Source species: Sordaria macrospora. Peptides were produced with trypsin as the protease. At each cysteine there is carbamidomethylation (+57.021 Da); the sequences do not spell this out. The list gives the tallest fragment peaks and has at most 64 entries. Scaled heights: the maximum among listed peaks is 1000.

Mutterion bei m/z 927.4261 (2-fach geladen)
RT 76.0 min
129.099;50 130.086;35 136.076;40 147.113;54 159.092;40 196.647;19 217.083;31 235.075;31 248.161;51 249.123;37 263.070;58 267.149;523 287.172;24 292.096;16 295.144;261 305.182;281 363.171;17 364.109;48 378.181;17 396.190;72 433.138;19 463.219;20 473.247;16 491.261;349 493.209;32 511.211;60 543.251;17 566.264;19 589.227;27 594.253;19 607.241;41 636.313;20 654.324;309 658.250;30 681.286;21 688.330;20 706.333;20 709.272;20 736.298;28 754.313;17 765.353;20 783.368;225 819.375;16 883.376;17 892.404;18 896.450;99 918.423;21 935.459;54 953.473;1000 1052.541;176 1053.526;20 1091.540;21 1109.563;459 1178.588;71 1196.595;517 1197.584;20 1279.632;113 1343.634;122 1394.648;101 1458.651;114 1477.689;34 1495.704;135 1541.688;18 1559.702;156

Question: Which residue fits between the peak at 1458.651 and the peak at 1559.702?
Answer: With a residue mass of 101.048, threonine (T) matches the gap of 101.051.

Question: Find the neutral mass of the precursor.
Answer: The m/z less the proton mass (1.00728), all multiplied by 2, is 1852.838 Da.

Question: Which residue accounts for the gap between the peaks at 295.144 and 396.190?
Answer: Gap: 101.046 | Match: threonine (T) | Residue mass: 101.048

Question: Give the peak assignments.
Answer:
* 130.086 = y1-NH3
* 136.076 = immonium Y
* 147.113 = y1
* 159.092 = immonium W
* 217.083 = internal-TD
* 235.075 = internal-M[Oxidation]S
* 248.161 = y2
* 249.123 = internal-FT
* 263.070 = internal-DM[Oxidation]
* 267.149 = a2
* 287.172 = y3-H2O
* 292.096 = internal-M[Oxidation]SG
* 295.144 = b2
* 305.182 = y3
* 378.181 = b3-H2O
* 396.190 = b3
* 463.219 = internal-GLEY
* 473.247 = y4-H2O
* 491.261 = y4
* 493.209 = b4-H2O
* 594.253 = b5-CH4SO
* 636.313 = y5-H2O
* 654.324 = y5
* 658.250 = b5
* 681.286 = b6-CH4SO
* 765.353 = y6-H2O
* 783.368 = y6
* 896.450 = y7
* 918.423 = precursor-H2O++
* 935.459 = y8-H2O
* 953.473 = y8
* 1052.541 = y9
* 1109.563 = y10
* 1178.588 = y11-H2O
* 1196.595 = y11
* 1279.632 = y12-CH4SO
* 1343.634 = y12
* 1458.651 = y13
* 1495.704 = y14-CH4SO
* 1541.688 = y14-H2O
* 1559.702 = y14

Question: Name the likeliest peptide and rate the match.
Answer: FFTDM[Oxidation]SGVGLEYWGTK [99%]

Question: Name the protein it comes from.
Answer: Dipeptidyl peptidase 3 (SMACR_04358, A0A8S9A2N1), residues 706 to 721.

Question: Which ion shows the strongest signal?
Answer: The ion y8 accounts for m/z 953.473: the last 8 residues (GLEYWGTK), charge 1+.

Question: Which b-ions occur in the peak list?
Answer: b2, b3 and b5.